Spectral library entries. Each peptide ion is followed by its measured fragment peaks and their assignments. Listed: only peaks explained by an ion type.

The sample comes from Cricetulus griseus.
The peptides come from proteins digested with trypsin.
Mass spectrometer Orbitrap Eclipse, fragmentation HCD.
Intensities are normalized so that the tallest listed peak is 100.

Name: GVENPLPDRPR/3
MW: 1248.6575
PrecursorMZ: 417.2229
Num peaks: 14
157.096 19 b2
158.092 22 y1-NH3
175.119 100 y1
272.171 16 y2
320.680 37 y5²⁺
377.222 12 y6²⁺
425.750 71 y7²⁺
428.273 14 y3
482.767 43 y8²⁺
538.286 13 b10²⁺
538.785 20 y9-NH3²⁺
547.290 89 y9²⁺
623.324 16 y5-NH3
640.352 15 y5
Estimated probability: 99%

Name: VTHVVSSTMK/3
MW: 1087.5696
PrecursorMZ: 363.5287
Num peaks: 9
129.102 100 y1-H2O
130.086 42 y1-NH3
147.112 59 y1
320.174 11 b3-H2O
338.180 37 b3
466.236 13 y4
495.263 24 y9²⁺
553.268 18 y5
751.401 27 y7
Estimated probability: 99%

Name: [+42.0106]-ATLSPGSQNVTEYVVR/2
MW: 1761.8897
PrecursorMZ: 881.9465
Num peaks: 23
175.118 13 y1
197.092 10 b2-H2O
201.123 6 LS internal
215.102 24 b2
274.187 7 y2
300.191 10 a3
302.171 8 TLS internal
310.176 26 b3-H2O
328.187 34 b3
397.207 7 b4-H2O
415.219 19 b4
536.318 7 y4
583.285 6 PGSQNV internal
674.844 63 y12²⁺
718.361 11 y13²⁺
718.865 11 y13²⁺ M+1
766.408 22 y6
979.517 13 y8
1107.573 6 y9
1194.609 9 y10
1251.627 12 y11
1348.683 100 y12
1435.720 18 y13
Estimated probability: 99%

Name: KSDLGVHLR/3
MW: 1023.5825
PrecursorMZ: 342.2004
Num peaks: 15
110.071 100 imm(H)
175.118 54 y1
213.134 55 y3²⁺
262.669 11 y4²⁺
288.202 30 y2
291.180 23 y5²⁺
331.157 10 b3
336.524 45 precursor-NH3³⁺
347.721 45 y6²⁺
396.223 12 y7-H2O²⁺
425.262 59 y3
448.750 31 y8²⁺
524.333 19 y4
581.353 54 y5
694.429 16 y6
Estimated probability: 99%